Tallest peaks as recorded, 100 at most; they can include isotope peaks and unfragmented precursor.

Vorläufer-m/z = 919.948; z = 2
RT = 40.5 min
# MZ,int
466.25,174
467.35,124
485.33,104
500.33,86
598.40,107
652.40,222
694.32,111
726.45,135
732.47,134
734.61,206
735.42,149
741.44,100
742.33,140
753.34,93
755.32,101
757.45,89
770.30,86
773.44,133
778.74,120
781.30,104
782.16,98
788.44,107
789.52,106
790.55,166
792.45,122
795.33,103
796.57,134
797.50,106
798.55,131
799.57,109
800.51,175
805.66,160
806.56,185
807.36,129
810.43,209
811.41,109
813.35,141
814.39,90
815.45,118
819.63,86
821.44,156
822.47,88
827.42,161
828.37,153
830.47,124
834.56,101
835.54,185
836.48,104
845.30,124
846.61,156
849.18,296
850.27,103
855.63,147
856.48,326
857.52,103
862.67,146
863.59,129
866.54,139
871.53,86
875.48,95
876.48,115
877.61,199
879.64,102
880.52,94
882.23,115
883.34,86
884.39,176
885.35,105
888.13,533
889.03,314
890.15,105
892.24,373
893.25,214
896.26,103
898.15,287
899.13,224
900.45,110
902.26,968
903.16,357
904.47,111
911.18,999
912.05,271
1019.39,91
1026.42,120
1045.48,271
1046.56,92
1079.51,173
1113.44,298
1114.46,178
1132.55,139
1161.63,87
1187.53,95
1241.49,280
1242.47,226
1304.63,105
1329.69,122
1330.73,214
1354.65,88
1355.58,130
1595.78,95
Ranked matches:
* ELIEIQSDTGTWYQR 99%
Mods: none; Chemical formula: C81H123N21O28; Intensity explained: 24%; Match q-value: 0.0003; Measured neutral mass: 1837.881 Da; Residues whose order the peaks leave open: L2-E4, D8-T9, Y13-R15
Ions assigned: y3 466.25, b4 485.33, b5 598.40, y4 652.40, b6 726.45, y5 753.34, b7-H2O 795.33, y6 810.43, y6 iso1 811.41, b7 813.35, b7 iso1 814.39, y14++ 855.63, precursor-H2O++ 911.18, y8 1026.42, y9 1113.44, y9 iso1 1114.46, b11 1187.53, y10 1241.49, y10 iso1 1242.47, y11 1354.65, b12-H2O 1355.58

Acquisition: Sample details: run type: standard; material: synthetic tryptic peptide pool. The instrument in this experiment was Orbitrap Fusion ETD; ions were fragmented by CID. Fragment tolerance: 0.5 m/z. These are synthetic peptides, not a digest.